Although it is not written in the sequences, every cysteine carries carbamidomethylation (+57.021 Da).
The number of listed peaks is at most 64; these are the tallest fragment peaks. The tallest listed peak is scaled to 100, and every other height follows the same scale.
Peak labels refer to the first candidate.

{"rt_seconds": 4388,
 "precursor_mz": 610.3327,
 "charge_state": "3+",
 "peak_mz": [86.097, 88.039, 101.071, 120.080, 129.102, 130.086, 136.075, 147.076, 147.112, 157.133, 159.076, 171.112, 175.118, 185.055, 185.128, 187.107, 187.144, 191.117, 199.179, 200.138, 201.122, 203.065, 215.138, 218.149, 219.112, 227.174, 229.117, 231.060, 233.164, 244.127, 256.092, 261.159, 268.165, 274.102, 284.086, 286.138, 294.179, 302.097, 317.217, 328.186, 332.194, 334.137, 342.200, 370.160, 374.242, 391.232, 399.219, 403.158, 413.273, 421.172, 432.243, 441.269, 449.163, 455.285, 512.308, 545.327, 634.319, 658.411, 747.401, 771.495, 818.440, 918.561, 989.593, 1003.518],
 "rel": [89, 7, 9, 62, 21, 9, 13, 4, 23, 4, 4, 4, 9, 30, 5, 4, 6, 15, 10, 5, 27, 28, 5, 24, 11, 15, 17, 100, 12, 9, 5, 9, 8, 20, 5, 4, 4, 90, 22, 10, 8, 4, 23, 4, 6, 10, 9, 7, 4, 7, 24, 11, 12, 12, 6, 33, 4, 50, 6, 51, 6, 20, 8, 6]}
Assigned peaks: 147.112 y1; 294.179 y2; 391.232 y3; 634.319 y5; 747.401 y6; 818.440 y7; 1003.518 y9; 229.117 b2; 342.200 b3; 129.102 y1-H2O; 130.086 y1-NH3; 88.039 a1; 201.122 a2; 86.097 imm L/I; 101.071 imm Q; 120.080 imm F
Plausible peptides:
1. DLIATLAQGQALNEPFK [0.99]
Monoisotopic mass: 1827.9731 Da
Explained intensity: 29%
Bonds covered: 9 of 16
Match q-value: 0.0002
Organism: Phaeodactylum tricornutum
Neutral mass: 1827.976 Da

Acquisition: The material is from Phaeodactylum tricornutum. The proteins had been digested by trypsin. What were the spectra measured on? Q Exactive Plus.